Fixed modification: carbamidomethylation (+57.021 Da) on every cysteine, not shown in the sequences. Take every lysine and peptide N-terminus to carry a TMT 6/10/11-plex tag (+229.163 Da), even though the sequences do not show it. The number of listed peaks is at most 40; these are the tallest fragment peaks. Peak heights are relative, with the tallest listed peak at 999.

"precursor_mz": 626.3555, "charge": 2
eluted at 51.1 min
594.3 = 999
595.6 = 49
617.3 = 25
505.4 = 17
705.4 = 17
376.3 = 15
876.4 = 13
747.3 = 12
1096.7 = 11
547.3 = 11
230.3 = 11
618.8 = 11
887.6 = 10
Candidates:
#1 AM(+15.99)VAEEK - fairly confident
Formula: C48[13C]8H96N10[15N]2O17S
Calculated mass: 1250.6946 Da
Protein: Long-chain primary alcohol dehydrogenase AdhA (PAPYR_3614, A0ABQ8UM26)
Location: 50-56
Neutral mass: 1250.696 Da
Order not shown by the fragments: A1-V3, A4-E5
Labelled peaks:
y2: 505.4
y1: 376.3
b6: 876.4
b5: 747.3
b3: 547.3

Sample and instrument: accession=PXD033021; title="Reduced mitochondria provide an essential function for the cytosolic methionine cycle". The biological source of the sample is Paratrimastix pyriformis. Sample conditions: material: cells; tmt channels: differential centrifugation subcellular fractions (LOPIT). Cleaved with trypsin. Instrument used: Orbitrap Fusion. Fragmentation used: CID. The fragment scans are low resolution (about ±0.5 m/z).